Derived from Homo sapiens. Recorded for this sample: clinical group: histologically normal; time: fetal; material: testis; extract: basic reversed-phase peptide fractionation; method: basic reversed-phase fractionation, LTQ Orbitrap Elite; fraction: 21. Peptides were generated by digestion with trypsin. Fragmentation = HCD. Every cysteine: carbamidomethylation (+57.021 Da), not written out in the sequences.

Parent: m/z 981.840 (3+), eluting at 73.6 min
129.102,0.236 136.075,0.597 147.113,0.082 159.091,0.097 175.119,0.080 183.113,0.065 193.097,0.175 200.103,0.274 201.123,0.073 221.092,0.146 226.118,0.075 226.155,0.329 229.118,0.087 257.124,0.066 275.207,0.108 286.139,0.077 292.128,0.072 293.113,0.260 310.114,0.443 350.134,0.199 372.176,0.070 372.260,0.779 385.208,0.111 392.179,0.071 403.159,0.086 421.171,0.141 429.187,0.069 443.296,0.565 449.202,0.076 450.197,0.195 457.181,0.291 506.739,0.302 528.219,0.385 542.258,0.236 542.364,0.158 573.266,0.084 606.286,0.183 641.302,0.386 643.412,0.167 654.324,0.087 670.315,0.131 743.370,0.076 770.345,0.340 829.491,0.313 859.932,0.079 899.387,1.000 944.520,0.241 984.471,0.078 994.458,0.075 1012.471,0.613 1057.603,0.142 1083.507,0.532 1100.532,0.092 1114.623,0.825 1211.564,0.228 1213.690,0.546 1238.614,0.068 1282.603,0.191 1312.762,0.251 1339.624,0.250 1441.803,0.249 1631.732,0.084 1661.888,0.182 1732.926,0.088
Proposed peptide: DGHFALEELAQAGYEVVGLDWTVAPKK
Confidence: 0.99
Close rivals: none
Chemical formula: C135H203N33O41 | Share of listed intensity explained: 96% | Measured neutral mass: 2942.498 Da | Order not fixed by the main ion series: D1-H3
Matched peaks:
- 899.387: b8+
- 1114.623: y10+
- 372.260: y3+
- 1012.471: b9+
- 136.075: immonium Y
- 443.296: y4+
- 1213.690: y11+
- 1083.507: b10+
- 310.114: b3+
- 641.302: b6+
- 528.219: b5+
- 770.345: b7+
- 226.155: int. PK
- 829.491: y7+
- 506.739: b9++
- 457.181: b4+
- 200.103: int. AQ
- 293.113: int. YE
- 1312.762: y12+
- 1339.624: b13+
- 1441.803: y13+
- 944.520: y8+
- 129.102: y1-H2O+
- 542.258: b10++
- 1211.564: b11+
- 350.134: int. GYE
- 450.197: b8++
- 1282.603: b12+
- 606.286: b11++
- 1661.888: y15+
- 193.097: int. GY-CO
- 643.412: y6+
- 542.364: y5+
- 221.092: int. GY
- 1057.603: y9+
- 421.171: int. AGYE
- 670.315: b13++
- 385.208: int. EVVG
- 275.207: y2+
- 159.091: immonium W
- 1732.926: y16+
- 229.118: int. EV
- 403.159: int. DWT
- 1631.732: b15+
- 147.113: y1+
- 984.471: a9+
- 286.139: int. GLD
- 449.202: int. GYEV
- 994.458: b9-H2O+
- 201.123: int. TV
- 292.128: int. AGY
- 392.179: int. YEV
- 372.176: int. LEE
- 429.187: a4+
- 257.124: int. QAG
- 183.113: int. TV-H2O